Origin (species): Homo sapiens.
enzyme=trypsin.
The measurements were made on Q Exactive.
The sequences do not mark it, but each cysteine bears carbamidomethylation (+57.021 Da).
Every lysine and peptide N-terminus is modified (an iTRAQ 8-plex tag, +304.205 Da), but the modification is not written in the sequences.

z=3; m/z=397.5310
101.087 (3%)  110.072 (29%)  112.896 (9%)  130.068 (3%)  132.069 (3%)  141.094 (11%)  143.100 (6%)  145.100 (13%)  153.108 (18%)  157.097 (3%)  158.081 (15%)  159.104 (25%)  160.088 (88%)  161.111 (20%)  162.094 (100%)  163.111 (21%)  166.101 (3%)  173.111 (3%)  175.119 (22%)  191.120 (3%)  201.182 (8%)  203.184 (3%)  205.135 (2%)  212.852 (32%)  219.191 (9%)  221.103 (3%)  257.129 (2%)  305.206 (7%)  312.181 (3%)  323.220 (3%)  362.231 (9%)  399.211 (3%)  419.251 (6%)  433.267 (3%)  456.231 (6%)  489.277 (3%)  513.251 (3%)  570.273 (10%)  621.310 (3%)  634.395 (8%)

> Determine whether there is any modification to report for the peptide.
No modifications to list.

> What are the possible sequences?
GGSDGGGSHR
Match probability: 99%
Next best: none

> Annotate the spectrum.
y1: 175.119
y2: 312.181
y3: 399.211
y4: 456.231
y5: 513.251
y5²⁺: 257.129
y6: 570.273
b1: 362.231
b2: 419.251
b4: 621.310
immonium H: 110.072

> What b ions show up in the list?
b1, b2 and b4.

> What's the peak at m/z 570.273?
m/z 570.273 is y6: the last 6 residues (GGGSHR), charge 1+.

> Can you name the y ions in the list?
y1, y2, y3, y4, y5 and y6.

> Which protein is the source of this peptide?
CD99 antigen (CD99, P14209), residues 106 to 115.